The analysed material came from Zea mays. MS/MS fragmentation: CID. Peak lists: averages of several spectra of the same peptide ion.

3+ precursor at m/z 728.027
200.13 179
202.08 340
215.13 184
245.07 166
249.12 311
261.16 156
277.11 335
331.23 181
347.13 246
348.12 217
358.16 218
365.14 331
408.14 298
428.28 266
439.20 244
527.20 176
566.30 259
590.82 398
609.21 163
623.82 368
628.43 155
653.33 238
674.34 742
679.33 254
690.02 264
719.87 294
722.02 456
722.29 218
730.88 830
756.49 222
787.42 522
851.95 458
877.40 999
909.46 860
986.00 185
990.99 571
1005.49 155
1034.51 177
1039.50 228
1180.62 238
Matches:
1. NSYDEILTGLAKPGGGEEFGK (confidence 0.99)
Mods: none | Formula: C96H148N24O34 | Theoretical neutral mass: 2181.0590 Da | Matched intensity: 76% | Order taken from the database: G9-A11, P13-K21
Peak identities: 200.13 is int. AK | 215.13 is int. LT | 245.07 is int. DE | 249.12 is int. EF-CO | 277.11 is int. EF | 347.13 is b3-H2O | 348.12 is b3-NH3 | 358.16 is int. DEI | 365.14 is b3 | 408.14 is int. YDE | 439.20 is y9²⁺ | 527.20 is int. PGGGEE | 609.21 is b5 | 623.82 is y13²⁺ | 653.33 is b12²⁺ | 674.34 is y14²⁺ | 690.02 is y20³⁺ | 722.02 is prec-H2O³⁺ | 722.29 is b6 | 730.88 is y15²⁺ | 787.42 is y16²⁺ | 851.95 is y17²⁺ | 877.40 is y9 | 909.46 is y18²⁺ | 990.99 is y19²⁺ | 1005.49 is y10 | 1034.51 is y20²⁺